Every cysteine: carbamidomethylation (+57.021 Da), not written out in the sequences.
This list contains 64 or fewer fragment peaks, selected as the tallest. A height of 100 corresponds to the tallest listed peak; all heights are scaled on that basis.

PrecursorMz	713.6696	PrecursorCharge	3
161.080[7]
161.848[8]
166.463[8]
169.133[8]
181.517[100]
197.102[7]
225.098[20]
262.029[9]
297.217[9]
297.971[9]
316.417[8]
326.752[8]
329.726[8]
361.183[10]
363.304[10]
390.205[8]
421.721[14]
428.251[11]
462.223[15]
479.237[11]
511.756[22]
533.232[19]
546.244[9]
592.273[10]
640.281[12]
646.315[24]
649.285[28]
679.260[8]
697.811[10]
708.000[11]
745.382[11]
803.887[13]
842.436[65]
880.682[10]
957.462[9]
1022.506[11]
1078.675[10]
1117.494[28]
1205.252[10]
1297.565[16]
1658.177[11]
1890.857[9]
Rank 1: SHSPHLTYVCDPVLGDEGR, probability 99%
Formula: C91H139N27O31S
Calculated monoisotopic mass: 2137.9851 Da
Precursor error: +0.9 ppm
Explained intensity: 57%
Bond coverage: 10 of 18
Organism: Chlamydomonas reinhardtii
Measured neutral mass: 2137.987 Da
Order taken from the database: S1-H2, S3-H5, L6-Y8, G15-D16, E17-R19
Annotated peaks: 361.183 [y3 +EGR]; 533.232 [y5 +GD]; 646.315 [y6 +L]; 745.382 [y7 +V]; 842.436 [y8 +P]; 421.721 [y8++]; 957.462 [y9 +D]; 479.237 [y9++]; 1117.494 [y10 +C]; 225.098 [b2 +SH]; 546.244 [b5 +SPH]; 462.223 [b8++ +LTY]; 1022.506 [b9 +V]; 511.756 [b9++]; 1297.565 [b11 +CD]; 649.285 [b11++]; 697.811 [b12++ +P]; 803.887 [b14++ +VL]; 640.281 [b11-H2O++]; 197.102 [a2]; 708.000 [parent-NH3+++]

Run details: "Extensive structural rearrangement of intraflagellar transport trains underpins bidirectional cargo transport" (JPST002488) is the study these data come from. The biological source of the sample is Chlamydomonas reinhardtii. Digestion of the proteins employed trypsin. Data were collected on Orbitrap Eclipse.